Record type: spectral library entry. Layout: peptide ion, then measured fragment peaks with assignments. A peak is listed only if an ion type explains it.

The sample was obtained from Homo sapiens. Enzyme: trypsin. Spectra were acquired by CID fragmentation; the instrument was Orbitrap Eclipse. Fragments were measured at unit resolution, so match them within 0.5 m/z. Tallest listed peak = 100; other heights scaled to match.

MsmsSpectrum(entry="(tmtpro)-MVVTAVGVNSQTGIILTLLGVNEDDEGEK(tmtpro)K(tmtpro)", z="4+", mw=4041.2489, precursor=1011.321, mz=[451.30, 806.44, 831.66, 836.64, 886.16, 888.27, 905.73, 906.58, 914.62, 944.85, 962.58, 971.08, 986.17, 995.19, 1042.84, 1061.46, 1062.46, 1078.33, 1108.48, 1135.09, 1136.96, 1180.76, 1186.44, 1191.00, 1276.43, 1327.02, 1491.86, 1569.63], abundance=[8, 6, 18, 33, 30, 21, 16, 9, 100, 26, 7, 49, 18, 11, 54, 22, 10, 17, 22, 14, 18, 17, 9, 9, 15, 6, 7, 6], ann=["y1", "b5", "b14^2", "y9^2", "y10^2", "b15^2", "b6", "b6 13C", "y11^2", "b16^2", "b7", "y12^2", "b17-H2O^2", "b17^2", "b18-H2O^2", "b8", "b8 13C", "y14^2", "b19^2", "y15^2", "b20^2", "y5-H2O", "b21^2", "y16^2", "y18^2", "y19^2", "b12", "y24^2"])
Confidence: 99%